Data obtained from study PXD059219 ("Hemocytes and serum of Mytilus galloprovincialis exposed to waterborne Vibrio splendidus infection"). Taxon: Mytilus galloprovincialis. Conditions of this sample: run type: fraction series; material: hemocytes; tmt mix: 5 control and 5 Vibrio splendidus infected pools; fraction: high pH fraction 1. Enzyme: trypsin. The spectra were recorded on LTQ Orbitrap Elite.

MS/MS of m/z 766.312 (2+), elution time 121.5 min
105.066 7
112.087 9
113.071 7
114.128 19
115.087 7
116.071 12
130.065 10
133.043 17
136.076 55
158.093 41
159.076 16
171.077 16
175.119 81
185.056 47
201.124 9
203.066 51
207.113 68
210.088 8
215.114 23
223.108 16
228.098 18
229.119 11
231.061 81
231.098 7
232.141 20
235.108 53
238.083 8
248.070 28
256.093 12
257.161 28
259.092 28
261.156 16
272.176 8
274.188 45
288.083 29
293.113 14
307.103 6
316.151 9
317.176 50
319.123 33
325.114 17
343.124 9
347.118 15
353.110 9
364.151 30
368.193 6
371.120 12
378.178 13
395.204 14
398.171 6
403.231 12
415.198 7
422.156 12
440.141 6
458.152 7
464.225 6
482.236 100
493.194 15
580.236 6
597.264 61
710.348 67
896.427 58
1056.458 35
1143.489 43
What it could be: {"DDGTSC[+57.0215]WLDSYGR": "almost certain, 99%"}
Chemical formula: C63H90N18O25S | Explained intensity: 60% | Cleavages seen: 11 of 12 | Measured neutral mass: 1530.609 Da | Residues whose order the peaks leave open: none
Peaks accounted for:
105.066 7 unknown
112.087 9 immonium R-NH3
113.071 7 unknown
114.128 19 unknown
115.087 7 unknown
116.071 12 unknown
130.065 10 unknown
133.043 17 immonium C(cam)
136.076 55 immonium Y
158.093 41 y1-NH3
159.076 16 int GT
171.077 16 unknown
175.119 81 y1
185.056 47 unknown
201.124 9 int LD-CO
203.066 51 a2
207.113 68 unknown
210.088 8 unknown
215.114 23 y2-NH3
223.108 16 unknown
228.098 18 unknown
229.119 11 int LD
231.061 81 b2
231.098 7 unknown
232.141 20 y2
235.108 53 unknown
238.083 8 unknown
248.070 28 int SC[+57.0215]
256.093 12 unknown
257.161 28 unknown
259.092 28 unknown
261.156 16 unknown
272.176 8 unknown
274.188 45 unknown
288.083 29 b3
293.113 14 unknown
307.103 6 unknown
316.151 9 int LDS
317.176 50 unknown
319.123 33 int C[+57.0215]W-CO
325.114 17 unknown
343.124 9 unknown
347.118 15 int C[+57.0215]W
353.110 9 unknown
364.151 30 unknown
368.193 6 unknown
371.120 12 b4-H2O
378.178 13 y3-NH3
395.204 14 y3
398.171 6 unknown
403.231 12 unknown
415.198 7 int WLD
422.156 12 unknown
440.141 6 unknown
458.152 7 b5-H2O
464.225 6 y4-H2O
482.236 100 y4
493.194 15 unknown
580.236 6 y5-NH3
597.264 61 y5
710.348 67 y6
896.427 58 y7
1056.458 35 y8
1143.489 43 y9